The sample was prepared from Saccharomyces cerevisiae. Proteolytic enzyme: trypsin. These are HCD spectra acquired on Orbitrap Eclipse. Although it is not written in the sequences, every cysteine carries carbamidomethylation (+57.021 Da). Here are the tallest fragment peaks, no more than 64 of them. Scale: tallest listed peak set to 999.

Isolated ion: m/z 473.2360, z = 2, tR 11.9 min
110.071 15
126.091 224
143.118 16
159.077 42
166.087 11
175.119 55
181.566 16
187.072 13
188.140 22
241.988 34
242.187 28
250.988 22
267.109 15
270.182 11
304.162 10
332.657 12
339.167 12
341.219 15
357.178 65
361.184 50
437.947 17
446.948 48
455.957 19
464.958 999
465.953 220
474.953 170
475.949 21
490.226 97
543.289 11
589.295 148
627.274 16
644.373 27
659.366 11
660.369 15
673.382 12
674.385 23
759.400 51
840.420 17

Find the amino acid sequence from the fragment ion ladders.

A neutral mass of 944.457 Da follows from the precursor at m/z 473.2360 with charge 2+.

The y series goes from the C-terminus, and its starting value is water plus a proton (19.018):
y1 175.119: +156.101 = R
y2 304.162: +129.043 = E
y3 361.184: +57.022 = G
y4 490.226: +129.042 = E
y5 589.295: +99.069 = V
y? 759.400: +170.105 = a gap, perhaps A + V, or G + L/I
Taking the last y ion from MH+ leaves 186.06 = a gap, perhaps W, or A + D, or E + G

b ladder, read from the N-terminal end, beginning with a proton (1.007):
b? 187.072: +186.065 = a gap, perhaps W, or A + D, or E + G
b? 357.178: +170.106 = a gap, perhaps A + V, or G + L/I

From these steps alone: [186.065 Da][170.106 Da]VEGER.

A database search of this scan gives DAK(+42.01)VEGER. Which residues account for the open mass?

- DA: calculated 186.064, observed 186.065
- K(+42.01): calculated 170.106, observed 170.106
Whole peptide: calculated 944.456 Da, measured 944.457.

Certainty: 0.99
Peak identities: Imm-K(ac)-NH3 at 126.091; y5 at 589.295; y4 at 490.226; b3 at 357.178; y1 at 175.119; y6 at 759.400; y3 at 361.184; a2 at 159.077; Imm-K(ac) at 143.118; int(AK(+42.01)V) at 341.219; b2 at 187.072; b3-H2O at 339.167; y2 at 304.162